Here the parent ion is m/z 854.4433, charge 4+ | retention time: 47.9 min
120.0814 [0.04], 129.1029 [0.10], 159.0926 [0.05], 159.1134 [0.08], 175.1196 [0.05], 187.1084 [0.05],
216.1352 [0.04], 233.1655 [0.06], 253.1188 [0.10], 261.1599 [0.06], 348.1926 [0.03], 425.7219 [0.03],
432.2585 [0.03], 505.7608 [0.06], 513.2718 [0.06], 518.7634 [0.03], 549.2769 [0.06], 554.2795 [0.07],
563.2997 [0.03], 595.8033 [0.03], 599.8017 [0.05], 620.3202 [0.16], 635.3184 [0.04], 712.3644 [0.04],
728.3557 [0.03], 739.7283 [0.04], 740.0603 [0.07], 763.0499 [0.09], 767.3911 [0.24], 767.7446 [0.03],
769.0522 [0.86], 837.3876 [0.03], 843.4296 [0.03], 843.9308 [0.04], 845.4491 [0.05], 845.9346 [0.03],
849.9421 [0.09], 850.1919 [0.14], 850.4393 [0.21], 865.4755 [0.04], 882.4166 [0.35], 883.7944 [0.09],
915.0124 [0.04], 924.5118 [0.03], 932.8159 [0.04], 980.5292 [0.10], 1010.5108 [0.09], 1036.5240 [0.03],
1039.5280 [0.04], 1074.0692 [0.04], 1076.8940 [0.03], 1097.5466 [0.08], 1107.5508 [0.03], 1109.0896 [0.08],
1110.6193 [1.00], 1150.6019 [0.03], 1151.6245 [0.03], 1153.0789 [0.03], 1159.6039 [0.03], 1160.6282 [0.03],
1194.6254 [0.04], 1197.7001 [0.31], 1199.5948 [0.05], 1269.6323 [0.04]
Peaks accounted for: 175.1196 (y1), 432.2585 (y4), 563.2997 (y5), 620.3202 (y6), 767.3911 (y7), 882.4166 (y8), 1010.5108 (y9), 505.7608 (y9++), 1097.5466 (y10), 549.2769 (y10++), 599.8017 (y11++), 1269.6323 (y12), 635.3184 (y12++), 728.3557 (y13++), 1153.0789 (y20++), 769.0522 (y20+++), 1076.8940 (y28+++), 187.1084 (b2), 1110.6193 (b10), 865.4755 (b15++), 915.0124 (b16++), 980.5292 (b17++), 1109.0896 (b19++), 739.7283 (b19+++), 1159.6039 (b20++), 1150.6019 (b20-H2O++), 1194.6254 (b21-NH3++), 159.1134 (a2), 849.9421 (parent-H2O++++), 850.1919 (parent-NH3++++), 216.1352 (internal-SK), 120.0814 (imm. F), 159.0926 (imm. W), 740.0603 (b19+++ isotope), 850.4393 (parent-NH3++++ isotope)
Possible sequences:
#1 SVLSLERLPDPQRTHVMWATSKDFGMSGLR, probability 99%
Modified residues: none
Formula: C149H240N44O44S2
Monoisotopic mass: 3413.7336 Da
Error: +3.1 ppm
Bonds covered: 15 of 29
Protein match: 1-aminocyclopropane-1-carboxylate synthase-like protein 1 (ACCS, Q96QU6)
Position in protein: 302-331
Species: Homo sapiens
Measured neutral mass: 3413.744 Da
Stretches of unproven order: S1-V2, L3-D10, P11-H15, S27-L29

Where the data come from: Species sampled: Homo sapiens. The peptides result from digestion with trypsin. Fragmentation | HCD.